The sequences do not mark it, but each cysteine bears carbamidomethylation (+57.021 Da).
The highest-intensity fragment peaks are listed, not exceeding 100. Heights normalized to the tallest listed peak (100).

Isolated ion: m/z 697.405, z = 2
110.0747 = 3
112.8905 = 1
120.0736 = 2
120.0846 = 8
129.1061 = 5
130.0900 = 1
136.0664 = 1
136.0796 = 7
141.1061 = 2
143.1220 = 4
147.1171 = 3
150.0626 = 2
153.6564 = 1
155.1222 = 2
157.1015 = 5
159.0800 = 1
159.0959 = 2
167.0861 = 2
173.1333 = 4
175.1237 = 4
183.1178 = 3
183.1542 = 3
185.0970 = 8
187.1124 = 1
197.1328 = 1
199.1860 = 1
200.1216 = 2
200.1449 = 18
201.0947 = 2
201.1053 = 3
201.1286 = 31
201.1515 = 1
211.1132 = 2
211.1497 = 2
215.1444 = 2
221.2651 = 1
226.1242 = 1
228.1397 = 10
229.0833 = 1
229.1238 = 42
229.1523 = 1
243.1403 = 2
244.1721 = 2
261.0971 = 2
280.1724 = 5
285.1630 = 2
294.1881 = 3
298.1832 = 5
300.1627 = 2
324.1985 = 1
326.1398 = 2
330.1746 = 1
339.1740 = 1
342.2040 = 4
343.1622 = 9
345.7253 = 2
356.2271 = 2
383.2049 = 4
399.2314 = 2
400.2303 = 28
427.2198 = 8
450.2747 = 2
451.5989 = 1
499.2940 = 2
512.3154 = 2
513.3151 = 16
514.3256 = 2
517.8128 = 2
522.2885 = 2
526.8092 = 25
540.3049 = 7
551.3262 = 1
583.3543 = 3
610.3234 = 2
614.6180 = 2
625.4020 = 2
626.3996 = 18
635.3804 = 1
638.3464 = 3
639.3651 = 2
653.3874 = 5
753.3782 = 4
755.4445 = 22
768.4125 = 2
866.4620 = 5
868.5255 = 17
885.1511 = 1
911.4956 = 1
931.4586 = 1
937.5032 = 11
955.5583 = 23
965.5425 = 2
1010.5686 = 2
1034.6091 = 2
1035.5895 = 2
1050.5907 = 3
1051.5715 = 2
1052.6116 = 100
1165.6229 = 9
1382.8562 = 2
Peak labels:
342.20,b3
383.20,y3-17
400.23,y3
427.22,int. PSLE
513.32,y4
526.81,y9(2+)
540.30,int. PSLEL
583.35,y10(2+)
626.40,y5
653.39,int. PSLELL
755.44,y6
768.41,b7
868.53,y7
955.56,y8
1034.61,y9-18
1035.59,y9-17
1052.61,y9
Interpretation: DLLPSLELLPQR - 0.99
Mods: none
Elemental formula: C63H108N16O19
Explained intensity: 48%
Bonds covered: 8 of 11
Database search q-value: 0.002
Protein match: Saccharopine dehydrogenase [NAD(+), L-lysine-forming] (LYS1, P38998)
Location: 336-347
Neutral mass: 1392.795 Da
Order taken from the database: D1-L2, P10-R12

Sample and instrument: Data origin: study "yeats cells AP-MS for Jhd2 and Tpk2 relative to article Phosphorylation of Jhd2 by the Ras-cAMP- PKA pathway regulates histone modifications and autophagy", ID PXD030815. The sample was obtained from Saccharomyces cerevisiae. Yeast grown in YPD to OD600 1.0; bead-beater lysis; anti-FLAG or IgG bead pull-down of tagged bait; on-bead reduction, alkylation, trypsin digestion; C18 desalting; nanoLC (PepMap C18, 70 min gradient) on Q Exactive HF, DDA; Proteome Discoverer search with phosphosites. Recorded for this sample: material: affinity-purified protein complexes from cell lysate; medium: YPD rich medium; time: grown to OD600 1.0; extract: anti-FLAG or IgG bead affinity purification, on-bead trypsin digest. The proteins underwent trypsin digestion. Spectra were acquired by HCD fragmentation; the instrument was Q Exactive HF.